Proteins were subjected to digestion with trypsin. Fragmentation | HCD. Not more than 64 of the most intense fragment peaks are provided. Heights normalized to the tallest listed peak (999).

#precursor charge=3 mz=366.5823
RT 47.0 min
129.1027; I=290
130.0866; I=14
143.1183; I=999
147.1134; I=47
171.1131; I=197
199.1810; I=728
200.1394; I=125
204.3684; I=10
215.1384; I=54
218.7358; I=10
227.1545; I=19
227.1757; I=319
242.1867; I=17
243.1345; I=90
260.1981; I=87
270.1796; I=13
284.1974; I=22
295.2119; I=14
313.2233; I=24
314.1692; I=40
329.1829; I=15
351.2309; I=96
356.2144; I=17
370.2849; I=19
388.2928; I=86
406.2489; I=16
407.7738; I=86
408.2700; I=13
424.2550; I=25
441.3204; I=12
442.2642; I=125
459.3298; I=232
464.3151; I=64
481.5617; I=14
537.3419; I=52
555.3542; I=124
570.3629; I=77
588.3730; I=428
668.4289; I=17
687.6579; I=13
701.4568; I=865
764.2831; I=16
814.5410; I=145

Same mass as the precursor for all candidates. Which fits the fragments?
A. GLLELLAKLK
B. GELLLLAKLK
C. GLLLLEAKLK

Choose C, GLLLLEAKLK.

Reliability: 99%
Fragment assignments: 143.1183 a2, 701.4568 y6, 199.1810 internal LL-CO, 588.3730 y5, 227.1757 internal LL, 129.1027 y1-H2O, 459.3298 y4, 171.1131 b2, 814.5410 y7, 200.1394 internal AK, 442.2642 internal LEAK, 351.2309 y6++, 243.1345 internal LE, 260.1981 y2, 388.2928 y3, 407.7738 y7++, 570.3629 y5-H2O, 464.3151 y8++, 215.1384 internal LE-CO, 147.1134 y1, 314.1692 internal LEA, 313.2233 internal AKL, 284.1974 b3, 370.2849 y3-H2O, 242.1867 y2-H2O, 329.1829 internal EAK, 130.0866 y1-NH3, 441.3204 y4-H2O